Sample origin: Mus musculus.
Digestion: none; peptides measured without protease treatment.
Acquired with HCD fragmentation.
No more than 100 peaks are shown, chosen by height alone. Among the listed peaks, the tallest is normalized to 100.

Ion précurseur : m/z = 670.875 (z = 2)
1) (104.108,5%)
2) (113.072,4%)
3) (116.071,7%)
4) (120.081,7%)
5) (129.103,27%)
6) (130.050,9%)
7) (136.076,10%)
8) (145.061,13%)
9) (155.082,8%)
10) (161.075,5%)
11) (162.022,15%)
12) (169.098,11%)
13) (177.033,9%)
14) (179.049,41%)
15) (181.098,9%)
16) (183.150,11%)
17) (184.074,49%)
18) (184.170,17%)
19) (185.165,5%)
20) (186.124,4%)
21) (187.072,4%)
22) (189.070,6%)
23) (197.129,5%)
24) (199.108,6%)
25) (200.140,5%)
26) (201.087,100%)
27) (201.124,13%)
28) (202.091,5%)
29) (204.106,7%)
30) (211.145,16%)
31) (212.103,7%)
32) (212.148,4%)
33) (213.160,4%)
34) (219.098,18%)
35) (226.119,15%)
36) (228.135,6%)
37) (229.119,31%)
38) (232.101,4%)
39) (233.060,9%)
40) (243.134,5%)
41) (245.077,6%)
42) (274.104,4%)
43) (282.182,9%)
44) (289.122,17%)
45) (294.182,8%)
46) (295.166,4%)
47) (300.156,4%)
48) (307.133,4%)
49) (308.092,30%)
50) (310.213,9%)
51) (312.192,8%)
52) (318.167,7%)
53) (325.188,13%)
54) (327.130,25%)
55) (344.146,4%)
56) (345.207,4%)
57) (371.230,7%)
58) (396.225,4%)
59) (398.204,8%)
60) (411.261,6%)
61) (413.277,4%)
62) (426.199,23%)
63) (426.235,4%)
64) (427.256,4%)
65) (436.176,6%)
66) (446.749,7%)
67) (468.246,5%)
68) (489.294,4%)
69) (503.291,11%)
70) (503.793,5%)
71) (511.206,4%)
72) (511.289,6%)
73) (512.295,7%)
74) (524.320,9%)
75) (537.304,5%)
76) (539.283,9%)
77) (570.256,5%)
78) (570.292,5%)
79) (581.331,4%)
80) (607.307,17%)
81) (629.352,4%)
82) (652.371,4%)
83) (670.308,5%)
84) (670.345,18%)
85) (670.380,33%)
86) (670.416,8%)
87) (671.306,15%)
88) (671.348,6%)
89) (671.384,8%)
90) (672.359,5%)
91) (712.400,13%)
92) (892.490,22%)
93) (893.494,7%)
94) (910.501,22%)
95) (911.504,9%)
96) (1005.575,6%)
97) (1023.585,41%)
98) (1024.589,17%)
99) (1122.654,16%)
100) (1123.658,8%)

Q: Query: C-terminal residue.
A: Alanine, i.e. A.

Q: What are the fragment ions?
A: 201.087 = y2-H2O, 1023.585 = b10, 910.501 = b9, 892.490 = b9-H2O, 219.098 = y2, 1024.589 = b10 M+1, 1122.654 = b11, 712.400 = b7, 325.188 = internal-PQV, 503.291 = b10-H2O 2+, 524.320 = b5, 911.504 = b9 M+1, 294.182 = internal-PTL-H2O, 312.192 = internal-PTL, 1123.658 = b11 M+1, 446.749 = b9-H2O 2+, 893.494 = b9-H2O M+1, 318.167 = y3, 512.295 = b10 2+, 1005.575 = b10-H2O, 411.261 = internal-PTLV, 202.091 = y2-H2O M+1, 503.793 = b10-H2O 2+ M+1, 200.140 = b2, 396.225 = b8-H2O 2+, 629.352 = y6, 300.156 = y3-H2O

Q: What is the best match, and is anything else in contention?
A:
  KAPQVSTPTLVEA, secure

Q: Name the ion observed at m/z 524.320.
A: Peak m/z 524.320 -> b5: the first 5 residues (KAPQV), charge 1+.

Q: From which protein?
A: Albumin (Alb, P07724), residues 438 to 450.

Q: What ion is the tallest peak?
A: Assignment for m/z 201.087: y2-H2O, i.e. the last 2 residues (EA), charge 1+ after loss of water.